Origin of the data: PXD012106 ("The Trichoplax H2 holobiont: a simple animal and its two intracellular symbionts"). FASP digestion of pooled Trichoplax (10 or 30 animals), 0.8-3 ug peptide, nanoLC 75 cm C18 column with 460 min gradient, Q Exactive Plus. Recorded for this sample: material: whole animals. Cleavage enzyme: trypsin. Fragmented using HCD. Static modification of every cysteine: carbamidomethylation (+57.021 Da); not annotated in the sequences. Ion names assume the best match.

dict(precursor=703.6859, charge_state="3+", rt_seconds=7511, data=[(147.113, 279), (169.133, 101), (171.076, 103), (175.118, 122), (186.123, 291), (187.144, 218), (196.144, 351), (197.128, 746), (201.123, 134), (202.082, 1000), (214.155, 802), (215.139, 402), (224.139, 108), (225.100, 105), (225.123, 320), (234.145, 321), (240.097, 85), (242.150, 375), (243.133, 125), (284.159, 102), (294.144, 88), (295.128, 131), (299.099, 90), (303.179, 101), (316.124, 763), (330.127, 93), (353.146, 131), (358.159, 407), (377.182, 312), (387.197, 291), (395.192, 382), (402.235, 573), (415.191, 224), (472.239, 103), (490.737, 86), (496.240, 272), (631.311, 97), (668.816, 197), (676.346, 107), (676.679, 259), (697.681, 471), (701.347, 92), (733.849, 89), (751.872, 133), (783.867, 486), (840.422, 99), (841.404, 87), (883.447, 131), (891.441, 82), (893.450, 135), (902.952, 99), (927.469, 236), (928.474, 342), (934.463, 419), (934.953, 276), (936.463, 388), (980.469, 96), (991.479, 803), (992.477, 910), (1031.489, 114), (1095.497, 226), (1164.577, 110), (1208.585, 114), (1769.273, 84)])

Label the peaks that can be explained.
147.11 (y1+), 234.15 (y2+), 402.24 (y4+), 893.45 (y8+), 980.47 (y9+), 490.74 (y9++), 1095.50 (y10+), 1208.59 (y11+), 668.82 (y12++), 783.87 (y14++), 840.42 (y15++), 934.46 (y17++), 242.15 (b2+), 395.19 (y7-NH3++), 751.87 (y14-CH4SO++), 224.14 (b2-H2O+), 225.12 (b2-NH3+), 883.45 (b8-H2O+), 214.16 (a2+), 697.68 (precursor-H2O+++), 472.24 (internal-LTEQ)

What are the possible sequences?
1. QLSTLTEQLDSSEKM(ox)PASK, 99%

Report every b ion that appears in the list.
b2.

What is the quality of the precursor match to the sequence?
m/z calculated: 703.6842. Resulting error: +2.4 ppm.

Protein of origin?
Uncharacterized protein (TRIADDRAFT_60038, B3S747, Trichoplax adhaerens), residues 15 to 33.